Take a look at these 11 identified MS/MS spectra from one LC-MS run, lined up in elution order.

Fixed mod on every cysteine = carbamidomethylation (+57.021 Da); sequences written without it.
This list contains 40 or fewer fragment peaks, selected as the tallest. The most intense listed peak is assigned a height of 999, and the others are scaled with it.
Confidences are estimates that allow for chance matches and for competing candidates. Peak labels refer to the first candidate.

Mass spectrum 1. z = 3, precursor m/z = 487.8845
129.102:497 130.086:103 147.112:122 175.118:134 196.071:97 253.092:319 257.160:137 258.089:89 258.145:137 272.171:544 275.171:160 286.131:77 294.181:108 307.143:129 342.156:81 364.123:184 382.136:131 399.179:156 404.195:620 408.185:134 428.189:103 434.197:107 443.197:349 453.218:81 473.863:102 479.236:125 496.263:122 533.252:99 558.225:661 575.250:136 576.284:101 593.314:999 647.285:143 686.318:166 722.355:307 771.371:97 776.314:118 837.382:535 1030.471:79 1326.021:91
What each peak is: 147.112: y1, 307.143: y2, 404.195: y3, 647.285: y5, 776.314: y6, 443.197: b4, 558.225: b5, 686.318: b6, 408.185: b7^2, 129.102: y1-18, 130.086: y1-17, 399.179: b7-18^2
Proposed peptides:
- NRGDDKENEPCK: 99%
Mass error: +0.2 ppm | Share of listed intensity explained: 38% | Bonds covered: 7 of 11
Apparently also in the isolation window: HDEPPSHR/2 at m/z 487.73, with 175.118: y1, 253.092: b2, 382.136: b3, 496.263: y4, 593.314: y5, 722.355: y6, 837.382: y7

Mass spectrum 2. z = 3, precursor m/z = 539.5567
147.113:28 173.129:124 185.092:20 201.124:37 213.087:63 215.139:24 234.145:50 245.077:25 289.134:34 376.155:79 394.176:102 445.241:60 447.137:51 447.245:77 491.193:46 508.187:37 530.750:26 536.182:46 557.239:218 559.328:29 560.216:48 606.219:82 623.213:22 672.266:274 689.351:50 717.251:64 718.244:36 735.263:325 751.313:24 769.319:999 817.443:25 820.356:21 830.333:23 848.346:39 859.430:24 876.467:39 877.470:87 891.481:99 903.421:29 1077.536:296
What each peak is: 147.113: y1, 234.145: y2, 394.176: y3, 557.239: y4, 672.266: y5, 769.319: y6, 289.134: b2, 491.193: b4, 606.219: b5, 735.263: b6, 848.346: b7, 751.313: y6-18, 376.155: y6-18^2, 717.251: b6-18, 830.333: b7-18, 820.356: a7, 185.092: internal PD-28, 213.087: internal PD, 245.077: internal DE, 447.137: internal SDDE, 536.182: internal PDYC, 623.213: internal PDYCS
Proposed peptides:
- CKSDDELPDYCSK: 99%
Mass error: -0.7 ppm | Share of listed intensity explained: 70% | Bonds covered: 10 of 12

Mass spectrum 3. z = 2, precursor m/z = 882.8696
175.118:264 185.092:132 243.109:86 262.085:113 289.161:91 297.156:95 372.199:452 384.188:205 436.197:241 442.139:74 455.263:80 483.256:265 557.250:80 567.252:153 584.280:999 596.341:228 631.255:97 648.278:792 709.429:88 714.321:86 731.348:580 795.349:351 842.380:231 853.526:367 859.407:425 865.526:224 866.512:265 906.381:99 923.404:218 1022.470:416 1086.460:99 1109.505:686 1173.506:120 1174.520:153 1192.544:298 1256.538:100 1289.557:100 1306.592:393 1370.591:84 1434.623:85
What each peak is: 175.118: y1, 289.161: y2, 436.197: y3, 648.278: y5, 795.349: y6, 923.404: y7, 1086.460: y8, 1173.506: y9, 372.199: y3-64, 584.280: y5-64, 631.255: y5-17, 731.348: y6-64, 859.407: y7-64, 906.381: y7-17, 1022.470: y8-64, 1109.505: y9-64, 1256.538: y10-64, 185.092: b2-18
Proposed peptides:
- TTQNM(ox)SYQFPDM(ox)NR: 99%
Mass error: +0.2 ppm | Share of listed intensity explained: 62% | Bonds covered: 8 of 13

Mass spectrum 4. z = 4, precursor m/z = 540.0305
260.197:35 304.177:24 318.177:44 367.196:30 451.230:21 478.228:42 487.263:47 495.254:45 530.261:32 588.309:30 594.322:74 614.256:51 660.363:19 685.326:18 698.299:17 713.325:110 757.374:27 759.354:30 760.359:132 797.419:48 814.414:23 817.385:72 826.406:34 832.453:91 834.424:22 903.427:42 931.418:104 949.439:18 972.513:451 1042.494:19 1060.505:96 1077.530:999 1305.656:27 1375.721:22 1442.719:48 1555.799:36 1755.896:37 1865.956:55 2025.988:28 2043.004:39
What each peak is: 660.363: y7, 797.419: y8, 1305.656: y13, 1442.719: y14, 1555.799: y15, 1755.896: y17, 834.424: b15^2, 1865.956: y18-18, 2025.988: y19-18, 949.439: b8-17
Proposed peptides:
- LCQSILHNAHSVHAVSNAAK: 90%
Mass error: +0.9 ppm | Share of listed intensity explained: 11% | Bonds covered: 7 of 19

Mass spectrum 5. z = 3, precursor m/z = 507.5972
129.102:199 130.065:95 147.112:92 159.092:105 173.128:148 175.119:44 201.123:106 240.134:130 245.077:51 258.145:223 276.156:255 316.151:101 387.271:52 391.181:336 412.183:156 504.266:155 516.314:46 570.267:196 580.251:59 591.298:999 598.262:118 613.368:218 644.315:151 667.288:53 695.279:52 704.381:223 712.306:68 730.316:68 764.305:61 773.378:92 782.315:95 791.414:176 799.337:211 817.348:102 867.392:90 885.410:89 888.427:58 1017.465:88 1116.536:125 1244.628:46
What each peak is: 175.119: y1, 387.271: y3, 516.314: y4, 613.368: y5, 888.427: y7, 1017.465: y8, 1116.536: y9, 1244.628: y10
Proposed peptides:
- IYKVEDCPELVR: 90%
Mass error: -0.5 ppm | Share of listed intensity explained: 12% | Bonds covered: 8 of 11
Apparently also in the isolation window: EKGDWNSLSIDEK/3 at m/z 507.58, with 147.112: y1, 258.145: b2, 276.156: y2, 391.181: y3, 504.266: y4, 591.298: y5, 704.381: y6, 730.316: b6, 791.414: y7, 817.348: b7

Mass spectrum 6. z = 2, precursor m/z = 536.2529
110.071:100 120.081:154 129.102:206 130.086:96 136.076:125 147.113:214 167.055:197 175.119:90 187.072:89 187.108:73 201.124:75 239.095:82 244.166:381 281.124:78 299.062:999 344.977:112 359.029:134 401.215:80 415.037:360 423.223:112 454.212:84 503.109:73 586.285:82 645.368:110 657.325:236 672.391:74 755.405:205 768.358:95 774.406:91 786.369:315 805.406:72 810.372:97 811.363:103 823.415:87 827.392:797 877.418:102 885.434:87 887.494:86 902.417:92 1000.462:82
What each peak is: 147.113: y1, 423.223: y3, 586.285: y4, 657.325: y5, 786.369: y6, 885.434: y7, 1000.462: y8, 187.072: b2, 129.102: y1-18, 130.086: y1-17, 768.358: y6-18, 120.081: F immonium, 136.076: Y immonium
Proposed peptides:
- ADVEAYFEK: 99%
Mass error: -0.7 ppm | Share of listed intensity explained: 28% | Bonds covered: 7 of 8

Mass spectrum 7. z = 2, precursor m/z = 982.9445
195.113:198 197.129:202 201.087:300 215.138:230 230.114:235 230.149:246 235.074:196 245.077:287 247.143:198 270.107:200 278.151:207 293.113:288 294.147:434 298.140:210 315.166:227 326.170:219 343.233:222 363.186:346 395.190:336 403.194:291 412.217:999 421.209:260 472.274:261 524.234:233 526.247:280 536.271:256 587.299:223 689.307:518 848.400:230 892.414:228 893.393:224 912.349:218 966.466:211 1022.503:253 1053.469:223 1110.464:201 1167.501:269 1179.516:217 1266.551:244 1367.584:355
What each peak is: 294.147: y2, 536.271: y4, 421.209: b3, 1053.469: b9, 1167.501: b10, 230.149: y2-64, 343.233: y3-64, 472.274: y4-64, 587.299: y5-64, 1179.516: y10-64, 1266.551: y11-64, 1367.584: y12-64, 403.194: b3-18
Proposed peptides:
- KYELTSSDENFDEIM(ox)K: 90%
Mass error: +1.2 ppm | Share of listed intensity explained: 32% | Bonds covered: 5 of 15

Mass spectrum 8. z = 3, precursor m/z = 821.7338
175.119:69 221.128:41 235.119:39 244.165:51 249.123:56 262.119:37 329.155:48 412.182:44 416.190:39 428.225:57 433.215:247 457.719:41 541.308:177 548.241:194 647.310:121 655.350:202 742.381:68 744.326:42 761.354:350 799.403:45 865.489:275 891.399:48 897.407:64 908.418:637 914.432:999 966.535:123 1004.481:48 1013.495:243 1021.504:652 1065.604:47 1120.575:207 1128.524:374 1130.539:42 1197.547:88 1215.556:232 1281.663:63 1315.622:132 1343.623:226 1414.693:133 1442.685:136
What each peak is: 175.119: y1, 433.215: y4, 548.241: y5, 647.310: y6, 761.354: y7, 908.418: y8, 1021.504: y9, 1120.575: y10, 329.155: b3, 428.225: b4, 541.308: b5, 655.350: b6, 742.381: b7, 799.403: b8, 914.432: b9, 457.719: b9^2, 1013.495: b10, 1128.524: b11, 1215.556: b12, 1343.623: b13, 1442.685: b14, 416.190: y4-17, 744.326: y7-17, 891.399: y8-17, 1004.481: y9-17, 897.407: b9-17, 1197.547: b12-18, 1315.622: a13, 1414.693: a14, 262.119: internal FN
Proposed peptides:
- RGDVLNSGDVDSQVLFNVDNSGR: 99%
Mass error: +0.4 ppm | Share of listed intensity explained: 88% | Bonds covered: 18 of 22

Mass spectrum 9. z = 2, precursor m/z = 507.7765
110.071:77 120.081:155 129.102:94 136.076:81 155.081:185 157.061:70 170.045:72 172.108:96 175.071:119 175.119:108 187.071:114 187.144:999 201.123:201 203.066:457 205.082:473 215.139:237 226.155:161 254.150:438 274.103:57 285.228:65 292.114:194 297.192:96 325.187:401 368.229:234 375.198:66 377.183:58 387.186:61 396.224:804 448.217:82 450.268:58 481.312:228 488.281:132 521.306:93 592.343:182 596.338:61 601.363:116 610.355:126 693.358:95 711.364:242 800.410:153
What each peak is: 205.082: y2, 292.114: y3, 800.410: y9, 215.139: b2, 610.355: b7, 187.071: y2-18, 274.103: y3-18, 387.186: y4-18, 450.268: b5-18, 521.306: b6-18, 592.343: b7-18, 187.144: a2, 254.150: internal PGV, 325.187: internal PGVA, 396.224: internal PGVAA
Proposed peptides:
- TLPGVAALSDA: 90%
Mass error: -0.9 ppm | Share of listed intensity explained: 57% | Bonds covered: 4 of 10

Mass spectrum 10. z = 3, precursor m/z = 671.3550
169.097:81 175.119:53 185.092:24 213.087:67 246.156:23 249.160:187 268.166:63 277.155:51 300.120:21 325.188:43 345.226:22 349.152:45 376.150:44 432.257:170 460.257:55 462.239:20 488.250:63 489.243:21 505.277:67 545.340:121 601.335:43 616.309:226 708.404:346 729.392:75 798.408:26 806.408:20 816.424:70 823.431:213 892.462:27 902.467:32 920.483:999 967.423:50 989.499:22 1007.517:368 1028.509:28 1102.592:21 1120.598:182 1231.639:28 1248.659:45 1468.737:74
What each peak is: 175.119: y1, 246.156: y2, 345.226: y3, 432.257: y4, 545.340: y5, 708.404: y6, 823.431: y7, 920.483: y8, 1007.517: y9, 1120.598: y10, 1248.659: y11, 1468.737: y13, 277.155: b2, 601.335: b6, 892.462: b8, 806.408: y7-17, 902.467: y8-18, 989.499: y9-18, 1102.592: y10-18, 1231.639: y11-17, 249.160: a2, 169.097: internal PA, 185.092: internal SP, 213.087: internal PD, 268.166: internal PAV, 300.120: internal SPD, 325.188: internal PAVG, 349.152: internal GYQ, 376.150: internal PDY, 488.250: internal PAVGY, 616.309: internal PAVGYQ
Proposed peptides:
- LYPAVGYQLSPDYLSVAR: 99%
Mass error: +0.8 ppm | Share of listed intensity explained: 90% | Bonds covered: 14 of 17

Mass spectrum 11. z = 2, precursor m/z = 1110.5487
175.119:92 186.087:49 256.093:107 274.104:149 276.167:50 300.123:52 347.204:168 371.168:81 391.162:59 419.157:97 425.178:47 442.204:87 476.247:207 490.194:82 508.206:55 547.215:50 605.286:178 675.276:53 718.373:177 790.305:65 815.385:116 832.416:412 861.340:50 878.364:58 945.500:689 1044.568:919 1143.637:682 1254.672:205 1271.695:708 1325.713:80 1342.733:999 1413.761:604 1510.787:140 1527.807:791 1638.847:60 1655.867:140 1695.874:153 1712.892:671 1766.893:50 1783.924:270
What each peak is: 175.119: y1, 276.167: y2, 347.204: y3, 476.247: y4, 605.286: y5, 718.373: y6, 832.416: y7, 945.500: y8, 1044.568: y9, 1143.637: y10, 1271.695: y11, 1342.733: y12, 1413.761: y13, 1527.807: y14, 1655.867: y15, 1712.892: y16, 1783.924: y17, 274.104: b3, 508.206: b5, 878.364: b9, 815.385: y7-17, 1254.672: y11-17, 1325.713: y12-17, 1510.787: y14-17, 1638.847: y15-17, 1695.874: y16-17, 1766.893: y17-17, 256.093: b3-18, 419.157: b4-18, 490.194: b5-18, 547.215: b6-18, 675.276: b7-18, 790.305: b8-17, 861.340: b9-17, 186.087: internal GQ, 371.168: internal AGQN
Proposed peptides:
- DGTYAGQNAAQVVLNLEEATR: 99%
Mass error: +0.5 ppm | Share of listed intensity explained: 97% | Bonds covered: 18 of 20

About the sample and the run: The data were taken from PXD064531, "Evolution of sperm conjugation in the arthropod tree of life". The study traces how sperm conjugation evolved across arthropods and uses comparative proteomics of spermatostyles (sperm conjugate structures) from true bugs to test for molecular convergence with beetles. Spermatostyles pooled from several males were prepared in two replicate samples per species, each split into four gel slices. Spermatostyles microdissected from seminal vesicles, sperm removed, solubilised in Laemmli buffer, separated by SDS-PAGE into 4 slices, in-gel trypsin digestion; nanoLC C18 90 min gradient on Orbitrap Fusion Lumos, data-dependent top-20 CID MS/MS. Sample details: organism: Cuerna striata; material: spermatostyles (pooled from several males); extract: SDS-PAGE gel slice, in-gel tryptic digest; fraction: gel slice 4. The peptides result from digestion with trypsin. MS instrument: Orbitrap Fusion Lumos.